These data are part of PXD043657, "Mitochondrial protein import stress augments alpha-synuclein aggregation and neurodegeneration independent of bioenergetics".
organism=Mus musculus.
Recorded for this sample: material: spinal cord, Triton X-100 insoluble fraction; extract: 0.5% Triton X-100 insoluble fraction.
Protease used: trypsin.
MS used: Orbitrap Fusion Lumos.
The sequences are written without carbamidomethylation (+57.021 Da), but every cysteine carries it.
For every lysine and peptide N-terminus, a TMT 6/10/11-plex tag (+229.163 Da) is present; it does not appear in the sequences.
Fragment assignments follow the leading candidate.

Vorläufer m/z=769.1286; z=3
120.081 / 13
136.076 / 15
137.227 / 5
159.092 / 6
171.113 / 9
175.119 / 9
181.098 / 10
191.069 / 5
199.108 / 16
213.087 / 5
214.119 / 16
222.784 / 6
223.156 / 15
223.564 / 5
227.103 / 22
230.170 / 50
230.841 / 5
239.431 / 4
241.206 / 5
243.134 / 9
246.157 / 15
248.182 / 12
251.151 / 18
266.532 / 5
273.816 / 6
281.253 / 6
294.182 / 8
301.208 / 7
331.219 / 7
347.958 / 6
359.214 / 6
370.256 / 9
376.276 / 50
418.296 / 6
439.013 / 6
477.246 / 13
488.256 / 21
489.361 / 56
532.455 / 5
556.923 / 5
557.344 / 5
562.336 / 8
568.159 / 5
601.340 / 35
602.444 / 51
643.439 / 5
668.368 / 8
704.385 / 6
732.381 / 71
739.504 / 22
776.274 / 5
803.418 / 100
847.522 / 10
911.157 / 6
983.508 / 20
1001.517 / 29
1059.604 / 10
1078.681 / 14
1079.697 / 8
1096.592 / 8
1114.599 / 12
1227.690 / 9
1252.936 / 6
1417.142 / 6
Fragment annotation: 803.42 (b5) | 732.38 (b4) | 489.36 (y2) | 602.44 (y3) | 230.17 (whole tag) | 376.28 (y1) | 601.34 (b3) | 1001.52 (b7) | 739.50 (y4) | 227.10 (PE internal) | 488.26 (b2) | 983.51 (b7-H2O) | 251.15 (LH internal) | 199.11 (PT internal) | 223.16 (LH-CO internal) | 1078.68 (y7) | 477.25 (PELH internal) | 1114.60 (b8) | 181.10 (PT-H2O internal) | 171.11 (PT-CO internal) | 1227.69 (b9) | 243.13 (EL internal) | 370.26 (y4++) | 1096.59 (b8-H2O) | 331.22 (a1) | 359.21 (b1) | 704.39 (a4)
Top hit: EELMAPTLLPELHLLK, near certain, 99%
Formula: C101[13C]8H183N21[15N]2O28S
Source protein: Anaphase-promoting complex subunit 1 (Anapc1, P53995)
Protein positions: 1649-1664
Species: Mus musculus
Neutral mass: 2304.364 Da
Order not shown by the fragments: P6-T7, P10-L12